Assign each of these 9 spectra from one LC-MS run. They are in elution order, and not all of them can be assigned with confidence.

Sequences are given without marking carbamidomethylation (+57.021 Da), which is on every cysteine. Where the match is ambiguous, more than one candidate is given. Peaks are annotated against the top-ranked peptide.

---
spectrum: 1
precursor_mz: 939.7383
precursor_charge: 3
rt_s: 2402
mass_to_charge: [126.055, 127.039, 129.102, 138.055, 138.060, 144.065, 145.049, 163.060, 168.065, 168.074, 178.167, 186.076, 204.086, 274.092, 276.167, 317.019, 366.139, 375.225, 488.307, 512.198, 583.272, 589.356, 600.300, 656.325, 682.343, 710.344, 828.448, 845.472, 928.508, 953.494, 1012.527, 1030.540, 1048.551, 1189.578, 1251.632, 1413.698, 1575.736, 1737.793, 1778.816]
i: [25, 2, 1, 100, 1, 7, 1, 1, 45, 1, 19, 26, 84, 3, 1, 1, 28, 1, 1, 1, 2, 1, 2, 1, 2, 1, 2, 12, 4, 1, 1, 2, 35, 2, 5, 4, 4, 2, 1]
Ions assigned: {"129.10": "y1-H2O", "138.06": "oxonium HexNAc fragment", "144.07": "oxonium HexNAc fragment", "168.07": "oxonium HexNAc-2H2O", "168.07": "b2-H2O", "186.08": "oxonium HexNAc-H2O", "204.09": "oxonium HexNAc", "366.14": "oxonium HexHexNAc", "375.23": "y3", "488.31": "y4", "512.20": "oxonium HexHexNAcFuc", "583.27": "b6-NH3", "589.36": "y5", "600.30": "b6", "682.34": "b7-NH3", "845.47": "Y0", "1048.55": "Y1", "1251.63": "Y2", "1413.70": "Y3", "1575.74": "Y4", "1737.79": "Y5"}
Interpretation: AN[+1971.7189]ATIEVK - 90%

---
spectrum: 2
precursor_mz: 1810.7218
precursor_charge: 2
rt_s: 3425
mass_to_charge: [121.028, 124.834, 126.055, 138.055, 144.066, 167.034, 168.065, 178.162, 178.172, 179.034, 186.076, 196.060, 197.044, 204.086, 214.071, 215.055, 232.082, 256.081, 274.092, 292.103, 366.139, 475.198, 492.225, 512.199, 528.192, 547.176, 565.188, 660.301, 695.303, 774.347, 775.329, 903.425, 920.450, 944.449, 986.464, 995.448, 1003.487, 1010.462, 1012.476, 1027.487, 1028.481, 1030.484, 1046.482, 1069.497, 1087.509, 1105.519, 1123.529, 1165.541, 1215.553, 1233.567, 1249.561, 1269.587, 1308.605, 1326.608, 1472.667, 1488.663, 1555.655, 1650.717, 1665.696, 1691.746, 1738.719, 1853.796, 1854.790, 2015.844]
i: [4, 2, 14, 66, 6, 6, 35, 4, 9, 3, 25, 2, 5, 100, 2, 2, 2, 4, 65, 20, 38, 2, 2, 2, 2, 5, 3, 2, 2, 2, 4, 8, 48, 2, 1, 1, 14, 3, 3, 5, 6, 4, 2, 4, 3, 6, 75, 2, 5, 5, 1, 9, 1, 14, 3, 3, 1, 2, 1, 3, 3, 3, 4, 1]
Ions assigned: {"138.06": "oxonium HexNAc fragment", "144.07": "oxonium HexNAc fragment", "168.07": "oxonium HexNAc-2H2O", "186.08": "oxonium HexNAc-H2O", "204.09": "oxonium HexNAc", "274.09": "oxonium NeuAc-H2O", "292.10": "oxonium NeuAc", "366.14": "oxonium HexHexNAc", "475.20": "y4-NH3", "492.23": "y4", "512.20": "oxonium HexHexNAcFuc", "528.19": "oxonium Hex2HexNAc", "660.30": "b6", "774.35": "b7", "920.45": "Y0", "1123.53": "Y1", "1269.59": "Y1+Fuc", "1326.61": "Y2", "1472.67": "Y2+Fuc", "1488.66": "Y3", "1650.72": "Y4"}
Interpretation: LSVECANK carrying about 2700 Da of N-glycan of unsettled composition - 90%

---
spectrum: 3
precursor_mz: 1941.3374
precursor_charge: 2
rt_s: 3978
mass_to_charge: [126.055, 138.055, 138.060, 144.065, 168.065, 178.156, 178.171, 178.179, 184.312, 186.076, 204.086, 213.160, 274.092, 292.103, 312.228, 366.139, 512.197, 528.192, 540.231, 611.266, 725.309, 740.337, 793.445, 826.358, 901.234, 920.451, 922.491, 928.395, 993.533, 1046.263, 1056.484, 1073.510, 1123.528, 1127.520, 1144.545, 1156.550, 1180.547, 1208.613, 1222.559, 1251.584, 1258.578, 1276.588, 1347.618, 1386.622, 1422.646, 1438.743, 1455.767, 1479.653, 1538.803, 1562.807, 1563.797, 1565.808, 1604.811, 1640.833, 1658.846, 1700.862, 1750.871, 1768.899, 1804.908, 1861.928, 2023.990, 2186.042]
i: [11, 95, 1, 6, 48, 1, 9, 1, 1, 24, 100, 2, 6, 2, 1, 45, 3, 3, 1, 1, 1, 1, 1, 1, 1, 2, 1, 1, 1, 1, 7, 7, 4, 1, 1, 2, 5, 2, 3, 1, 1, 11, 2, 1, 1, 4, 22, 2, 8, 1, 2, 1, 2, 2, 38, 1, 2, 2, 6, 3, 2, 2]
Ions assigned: {"138.06": "oxonium HexNAc fragment", "144.07": "oxonium HexNAc fragment", "168.07": "oxonium HexNAc-2H2O", "186.08": "oxonium HexNAc-H2O", "204.09": "oxonium HexNAc", "213.16": "b2", "312.23": "b3", "366.14": "oxonium HexHexNAc", "512.20": "oxonium HexHexNAcFuc", "528.19": "oxonium Hex2HexNAc", "540.23": "PPSEE internal", "611.27": "PPSEEA internal", "793.45": "b8", "922.49": "b9", "993.53": "b10", "1056.48": "y10-NH3", "1073.51": "y10", "1127.52": "y11-NH3", "1144.55": "y11", "1208.61": "b12", "1455.77": "Y0", "1658.85": "Y1", "1804.91": "Y1+Fuc", "1861.93": "Y2", "2023.99": "Y3", "2186.04": "Y4"}
Interpretation: VLVAPPSEEANTTK carrying about 2426 Da of N-glycan of unsettled composition - 90%

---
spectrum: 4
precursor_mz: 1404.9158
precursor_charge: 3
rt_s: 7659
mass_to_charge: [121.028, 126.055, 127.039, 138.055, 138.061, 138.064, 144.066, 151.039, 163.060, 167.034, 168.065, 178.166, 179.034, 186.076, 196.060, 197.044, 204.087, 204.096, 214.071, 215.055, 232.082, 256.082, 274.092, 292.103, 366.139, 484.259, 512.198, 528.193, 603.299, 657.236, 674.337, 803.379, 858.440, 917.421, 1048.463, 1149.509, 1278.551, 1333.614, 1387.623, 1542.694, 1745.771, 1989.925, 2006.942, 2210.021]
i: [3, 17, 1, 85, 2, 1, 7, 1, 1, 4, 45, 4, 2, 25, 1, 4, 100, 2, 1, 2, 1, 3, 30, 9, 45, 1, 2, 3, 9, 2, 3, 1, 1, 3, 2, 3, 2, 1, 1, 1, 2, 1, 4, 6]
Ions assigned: {"138.06": "oxonium HexNAc fragment", "144.07": "oxonium HexNAc fragment", "168.07": "oxonium HexNAc-2H2O", "186.08": "oxonium HexNAc-H2O", "204.09": "oxonium HexNAc", "274.09": "oxonium NeuAc-H2O", "292.10": "oxonium NeuAc", "366.14": "oxonium HexHexNAc", "484.26": "b5-H2O", "512.20": "oxonium HexHexNAcFuc", "528.19": "oxonium Hex2HexNAc", "603.30": "y5", "657.24": "oxonium HexHexNAcNeuAc", "674.34": "y6", "803.38": "y7", "858.44": "b8", "917.42": "y8", "1048.46": "y9", "1149.51": "y10", "1278.55": "y11", "1333.61": "b12", "1387.62": "b13-NH3", "2006.94": "Y0", "2210.02": "Y1"}
Interpretation: AVISMLNETMNEAPEETK, glycosylated (about 2206 Da of glycan, composition uncertain) - 90%

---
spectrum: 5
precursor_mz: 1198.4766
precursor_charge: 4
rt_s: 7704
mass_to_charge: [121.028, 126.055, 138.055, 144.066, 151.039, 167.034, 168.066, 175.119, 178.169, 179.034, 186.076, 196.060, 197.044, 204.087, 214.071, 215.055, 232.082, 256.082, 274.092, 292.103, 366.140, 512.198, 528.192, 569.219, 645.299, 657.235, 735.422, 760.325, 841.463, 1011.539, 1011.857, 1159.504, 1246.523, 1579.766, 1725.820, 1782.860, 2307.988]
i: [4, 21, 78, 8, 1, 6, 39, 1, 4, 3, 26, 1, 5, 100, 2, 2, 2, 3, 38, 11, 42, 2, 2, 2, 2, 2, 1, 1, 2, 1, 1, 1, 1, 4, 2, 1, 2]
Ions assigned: no ion series assigned
Interpretation: none found

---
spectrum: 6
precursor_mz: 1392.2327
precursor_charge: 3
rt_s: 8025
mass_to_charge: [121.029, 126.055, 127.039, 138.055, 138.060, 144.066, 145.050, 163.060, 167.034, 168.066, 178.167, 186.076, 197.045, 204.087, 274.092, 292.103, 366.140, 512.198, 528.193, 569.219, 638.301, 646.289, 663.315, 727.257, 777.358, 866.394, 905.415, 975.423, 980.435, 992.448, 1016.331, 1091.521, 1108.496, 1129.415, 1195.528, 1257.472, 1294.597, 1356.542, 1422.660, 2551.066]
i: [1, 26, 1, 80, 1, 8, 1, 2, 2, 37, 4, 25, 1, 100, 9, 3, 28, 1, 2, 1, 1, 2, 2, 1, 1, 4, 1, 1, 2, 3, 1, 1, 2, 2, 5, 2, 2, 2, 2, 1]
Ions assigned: no ion series assigned
Interpretation: not identified

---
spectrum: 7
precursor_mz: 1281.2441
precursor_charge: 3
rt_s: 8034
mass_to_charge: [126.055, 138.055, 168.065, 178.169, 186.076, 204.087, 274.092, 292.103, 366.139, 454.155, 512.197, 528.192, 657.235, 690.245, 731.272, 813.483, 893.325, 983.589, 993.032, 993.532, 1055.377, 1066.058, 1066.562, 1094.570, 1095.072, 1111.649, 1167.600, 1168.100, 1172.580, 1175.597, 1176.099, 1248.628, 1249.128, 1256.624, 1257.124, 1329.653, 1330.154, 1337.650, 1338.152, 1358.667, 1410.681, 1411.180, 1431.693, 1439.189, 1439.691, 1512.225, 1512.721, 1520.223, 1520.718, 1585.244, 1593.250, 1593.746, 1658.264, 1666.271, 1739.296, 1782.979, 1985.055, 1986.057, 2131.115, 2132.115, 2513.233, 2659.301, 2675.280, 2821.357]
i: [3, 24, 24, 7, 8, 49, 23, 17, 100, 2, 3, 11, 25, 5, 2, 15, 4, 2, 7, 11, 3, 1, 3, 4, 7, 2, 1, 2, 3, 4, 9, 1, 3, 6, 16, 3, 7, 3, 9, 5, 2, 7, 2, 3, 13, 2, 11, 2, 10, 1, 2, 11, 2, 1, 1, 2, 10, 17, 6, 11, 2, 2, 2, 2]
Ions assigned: {"138.06": "oxonium HexNAc fragment", "168.07": "oxonium HexNAc-2H2O", "186.08": "oxonium HexNAc-H2O", "204.09": "oxonium HexNAc", "274.09": "oxonium NeuAc-H2O", "292.10": "oxonium NeuAc", "366.14": "oxonium HexHexNAc", "512.20": "oxonium HexHexNAcFuc", "528.19": "oxonium Hex2HexNAc", "657.24": "oxonium HexHexNAcNeuAc", "813.48": "y9", "983.59": "y11", "993.03": "Y1²⁺", "993.53": "Y1²⁺ iso1", "1066.06": "Y1+Fuc²⁺", "1066.56": "b10", "1094.57": "Y2²⁺", "1095.07": "Y2²⁺ iso1", "1111.65": "y12", "1167.60": "Y2+Fuc²⁺", "1168.10": "Y2+Fuc²⁺ iso1", "1175.60": "Y3²⁺", "1176.10": "Y3²⁺ iso1", "1248.63": "b13-NH3", "1256.62": "Y4²⁺", "1257.12": "Y4²⁺ iso1", "1337.65": "Y5²⁺", "1338.15": "Y5²⁺ iso1", "1985.06": "Y1", "1986.06": "Y1 iso1", "2131.12": "Y1+Fuc", "2132.12": "Y1+Fuc iso1"}
Interpretation: NN[+2059.7349]VTEIQGIPGAASGLIK - 90%

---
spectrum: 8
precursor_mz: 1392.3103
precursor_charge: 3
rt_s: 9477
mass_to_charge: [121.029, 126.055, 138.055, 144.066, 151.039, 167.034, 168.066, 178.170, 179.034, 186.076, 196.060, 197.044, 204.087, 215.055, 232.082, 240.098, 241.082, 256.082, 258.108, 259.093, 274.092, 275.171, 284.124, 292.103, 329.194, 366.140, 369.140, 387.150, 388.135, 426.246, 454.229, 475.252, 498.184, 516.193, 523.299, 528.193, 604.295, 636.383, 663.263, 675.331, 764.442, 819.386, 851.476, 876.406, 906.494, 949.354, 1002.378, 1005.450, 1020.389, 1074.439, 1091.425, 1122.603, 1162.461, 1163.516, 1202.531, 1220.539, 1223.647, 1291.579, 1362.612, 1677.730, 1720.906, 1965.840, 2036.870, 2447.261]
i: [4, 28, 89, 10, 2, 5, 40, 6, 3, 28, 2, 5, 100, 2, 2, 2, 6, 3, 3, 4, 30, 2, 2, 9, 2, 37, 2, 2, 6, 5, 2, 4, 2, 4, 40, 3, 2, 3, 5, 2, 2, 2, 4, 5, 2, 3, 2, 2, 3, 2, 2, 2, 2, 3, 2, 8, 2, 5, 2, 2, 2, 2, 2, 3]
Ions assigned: no ion series assigned
Interpretation: unassigned

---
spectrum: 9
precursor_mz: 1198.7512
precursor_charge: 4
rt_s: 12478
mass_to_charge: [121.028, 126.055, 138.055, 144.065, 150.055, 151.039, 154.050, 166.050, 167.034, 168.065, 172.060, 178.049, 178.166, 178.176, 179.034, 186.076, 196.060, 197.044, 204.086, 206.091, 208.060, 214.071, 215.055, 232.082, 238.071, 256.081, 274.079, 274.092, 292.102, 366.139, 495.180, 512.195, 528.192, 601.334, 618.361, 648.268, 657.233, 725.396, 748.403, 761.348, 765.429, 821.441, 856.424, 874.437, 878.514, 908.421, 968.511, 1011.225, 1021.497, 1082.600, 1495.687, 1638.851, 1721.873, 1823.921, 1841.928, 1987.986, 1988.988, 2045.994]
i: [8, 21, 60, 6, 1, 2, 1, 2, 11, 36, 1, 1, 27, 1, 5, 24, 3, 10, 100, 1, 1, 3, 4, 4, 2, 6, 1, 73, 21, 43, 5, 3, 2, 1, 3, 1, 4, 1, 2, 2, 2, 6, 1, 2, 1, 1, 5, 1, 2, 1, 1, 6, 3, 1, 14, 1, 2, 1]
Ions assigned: {"138.06": "oxonium HexNAc fragment", "144.07": "oxonium HexNAc fragment", "168.07": "oxonium HexNAc-2H2O", "186.08": "oxonium HexNAc-H2O", "204.09": "oxonium HexNAc", "274.09": "oxonium NeuAc-H2O", "292.10": "oxonium NeuAc", "366.14": "oxonium HexHexNAc", "512.20": "oxonium HexHexNAcFuc", "528.19": "oxonium Hex2HexNAc", "601.33": "y5-NH3", "618.36": "y5", "648.27": "b6", "657.23": "oxonium HexHexNAcNeuAc", "748.40": "y6-NH3", "761.35": "b7", "765.43": "y6", "856.42": "b8-H2O", "874.44": "b8", "878.51": "y7", "1021.50": "b9", "1638.85": "Y0", "1841.93": "Y1", "1987.99": "Y1+Fuc", "1988.99": "Y1+Fuc iso1"}
Interpretation: MTQESALIFPFLNK plus an N-glycan near 3153 Da; its composition is open - 90%

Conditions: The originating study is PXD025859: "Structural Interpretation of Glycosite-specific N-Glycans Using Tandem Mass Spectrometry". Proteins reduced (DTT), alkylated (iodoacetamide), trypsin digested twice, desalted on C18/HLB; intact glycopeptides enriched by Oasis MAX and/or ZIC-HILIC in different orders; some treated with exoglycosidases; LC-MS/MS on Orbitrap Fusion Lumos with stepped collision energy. Sample details: organism: Mus musculus; material: brain; treatment: untreated; extract: C18 desalting, MAX then HILIC glycopeptide enrichment. Proteins were proteolysed with trypsin. Fragmentation by HCD; spectra measured on Orbitrap Fusion Lumos.